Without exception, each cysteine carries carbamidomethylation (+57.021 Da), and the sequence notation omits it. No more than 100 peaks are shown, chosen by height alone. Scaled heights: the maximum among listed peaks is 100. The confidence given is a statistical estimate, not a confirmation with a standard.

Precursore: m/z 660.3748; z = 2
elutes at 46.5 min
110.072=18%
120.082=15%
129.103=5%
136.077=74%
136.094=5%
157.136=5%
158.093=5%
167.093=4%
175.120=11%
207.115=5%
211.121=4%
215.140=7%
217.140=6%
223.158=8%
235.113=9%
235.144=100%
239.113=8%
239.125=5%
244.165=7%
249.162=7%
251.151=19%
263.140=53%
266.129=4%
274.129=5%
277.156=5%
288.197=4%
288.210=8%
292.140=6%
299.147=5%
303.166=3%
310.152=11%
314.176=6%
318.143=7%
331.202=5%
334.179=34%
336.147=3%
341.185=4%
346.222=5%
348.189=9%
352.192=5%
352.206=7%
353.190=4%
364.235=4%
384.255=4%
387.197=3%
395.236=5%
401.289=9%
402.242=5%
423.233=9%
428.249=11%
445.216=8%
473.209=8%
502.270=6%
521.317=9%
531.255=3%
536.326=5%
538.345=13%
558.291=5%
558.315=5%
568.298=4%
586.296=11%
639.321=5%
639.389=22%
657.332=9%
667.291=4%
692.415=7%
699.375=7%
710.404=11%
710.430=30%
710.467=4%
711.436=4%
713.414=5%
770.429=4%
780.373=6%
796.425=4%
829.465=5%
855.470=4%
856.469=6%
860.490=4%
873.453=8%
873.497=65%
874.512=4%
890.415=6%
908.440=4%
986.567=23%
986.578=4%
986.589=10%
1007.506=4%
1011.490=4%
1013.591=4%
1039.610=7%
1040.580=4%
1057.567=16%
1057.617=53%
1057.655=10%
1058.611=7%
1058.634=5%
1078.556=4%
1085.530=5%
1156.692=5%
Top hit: YVALYATHLIR, 0.99
Chemical formula: C63H98N16O15
Precursor mass error: -3.6 ppm
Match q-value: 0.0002
Protein: Intraflagellar transport protein 172 homolog (Ift172, Q6VH22)
Taxon: Mus musculus
Precursor neutral mass: 1318.735 Da
Marked peaks: 235.144 = a2, 136.077 = imm(Y), 873.497 = y7, 1057.617 = y9, 263.140 = b2, 334.179 = b3, 710.430 = y6, 639.389 = y5, 251.151 = int(HL), 110.072 = imm(H), 538.345 = y4, 428.249 = y7-H2O(2+), 175.120 = y1, 310.152 = int(ATH), 521.317 = y4-NH3, 423.233 = int(ATHL), 348.189 = int(ALY), 401.289 = y3, 223.158 = int(HL-CO), 239.113 = int(TH), 692.415 = y6-H2O, 1039.610 = y9-H2O, 249.162 = int(LY-CO), 856.469 = y7-NH3, 292.140 = int(ATH-H2O), 1156.692 = y10, 158.093 = y1-NH3, 277.156 = int(LY), 384.255 = y3-NH3, 288.197 = y2, 211.121 = int(TH-CO), 711.436 = y6 iso1, 1040.580 = y9-NH3, 855.470 = y7-H2O, 364.235 = int(HLI), 986.578 = y8

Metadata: In terms of species, the sample is from Mus musculus. Sample conditions: material: testis; genotype: PRSS37-EGFP knock-in heterozygous; extract: anti-GFP immunoprecipitation. Proteolysis: trypsin. Measured on TripleTOF 5600.